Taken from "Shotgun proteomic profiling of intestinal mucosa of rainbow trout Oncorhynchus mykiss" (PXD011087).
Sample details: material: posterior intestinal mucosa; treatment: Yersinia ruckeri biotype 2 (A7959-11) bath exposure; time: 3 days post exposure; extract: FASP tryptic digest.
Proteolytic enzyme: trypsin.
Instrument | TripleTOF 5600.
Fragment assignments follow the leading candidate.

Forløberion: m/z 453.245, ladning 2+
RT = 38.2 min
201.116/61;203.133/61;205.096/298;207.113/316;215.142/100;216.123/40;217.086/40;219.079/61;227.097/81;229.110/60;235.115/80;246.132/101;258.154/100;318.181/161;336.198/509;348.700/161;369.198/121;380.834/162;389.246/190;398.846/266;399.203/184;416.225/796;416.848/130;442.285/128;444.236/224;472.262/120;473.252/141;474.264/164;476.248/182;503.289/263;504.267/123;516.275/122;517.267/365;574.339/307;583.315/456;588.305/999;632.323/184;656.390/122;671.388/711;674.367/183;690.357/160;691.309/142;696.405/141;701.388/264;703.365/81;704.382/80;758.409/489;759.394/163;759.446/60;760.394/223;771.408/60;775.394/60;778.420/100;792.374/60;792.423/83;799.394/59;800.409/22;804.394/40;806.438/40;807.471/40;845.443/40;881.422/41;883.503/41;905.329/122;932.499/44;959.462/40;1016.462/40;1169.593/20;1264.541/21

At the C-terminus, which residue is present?
R, arginine.

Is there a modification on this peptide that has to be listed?
Nope.

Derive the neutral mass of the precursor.
Take the m/z, subtract 1.00728, multiply what remains by 2, and you get 904.475 Da.

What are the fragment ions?
- 416.225: y4
- 517.267: y5
- 588.305: y6
- 701.388: y7
- 758.409: y8
- 205.096: b2
- 318.181: b3
- 399.203: y4-17
- 444.236: prec-18(2+)

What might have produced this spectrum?
FGLATPGSR
Est. probability: 99%

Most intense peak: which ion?
m/z 588.305 is identified as y6, representing the last 6 residues (ATPGSR), charge 1+.

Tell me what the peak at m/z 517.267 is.
The signal at m/z 517.267 is annotated y5: the last 5 residues (TPGSR), charge 1+.

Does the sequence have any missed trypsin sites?
Missed sites: 0.

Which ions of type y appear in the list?
y4, y5, y6, y7 and y8.